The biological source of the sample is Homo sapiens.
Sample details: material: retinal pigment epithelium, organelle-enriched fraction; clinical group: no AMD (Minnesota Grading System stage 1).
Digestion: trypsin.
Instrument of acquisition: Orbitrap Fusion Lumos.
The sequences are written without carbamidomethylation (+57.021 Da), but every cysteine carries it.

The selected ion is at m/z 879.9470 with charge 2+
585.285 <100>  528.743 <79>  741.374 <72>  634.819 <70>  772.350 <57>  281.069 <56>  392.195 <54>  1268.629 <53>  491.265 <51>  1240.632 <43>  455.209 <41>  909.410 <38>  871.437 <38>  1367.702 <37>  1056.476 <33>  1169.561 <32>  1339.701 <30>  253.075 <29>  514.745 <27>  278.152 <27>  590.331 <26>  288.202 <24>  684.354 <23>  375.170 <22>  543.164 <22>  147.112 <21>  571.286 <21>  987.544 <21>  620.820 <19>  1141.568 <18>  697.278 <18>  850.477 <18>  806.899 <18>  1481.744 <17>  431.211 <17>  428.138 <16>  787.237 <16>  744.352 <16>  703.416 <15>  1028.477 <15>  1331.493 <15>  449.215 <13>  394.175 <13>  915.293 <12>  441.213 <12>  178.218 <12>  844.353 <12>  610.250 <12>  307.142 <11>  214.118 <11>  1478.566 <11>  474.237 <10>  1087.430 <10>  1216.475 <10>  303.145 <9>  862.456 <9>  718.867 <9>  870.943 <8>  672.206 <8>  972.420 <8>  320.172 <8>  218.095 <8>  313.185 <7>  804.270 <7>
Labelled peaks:
  585.285 b8++
  528.743 b7++
  741.374 b11++
  634.819 b9++
  772.350 b5+
  392.195 y3+
  1268.629 b9+
  491.265 y4+
  1240.632 a9+
  455.209 b6++
  909.410 b6+
  871.437 precursor-NH3++
  1367.702 b10+
  1056.476 b7+
  1169.561 b8+
  1339.701 a10+
  278.152 y2+
  590.331 y5+
  684.354 b10++
  375.170 y3-NH3+
  147.112 y1+
  987.544 y8+
  1141.568 a8+
  850.477 y7+
  806.899 b12++
  1481.744 b11+
  744.352 a5+
  703.416 y6+
  1028.477 a7+
  449.215 b3+
  214.118 int VN
  474.237 y4-NH3+
  303.145 b2-NH3+
  870.943 precursor-H2O++
  320.172 b2+
  313.185 int VVN
First choice: YREWHHFLVVNMK
Match confidence: 99%
Other possibilities: none
Mods: none; Error: -1.7 ppm; Matched intensity: 72%; Protein match: Phosphatidylethanolamine-binding protein 1 (PEBP1, P30086); Protein positions: 81-93; Species: Homo sapiens; Measured neutral mass: 1757.879 Da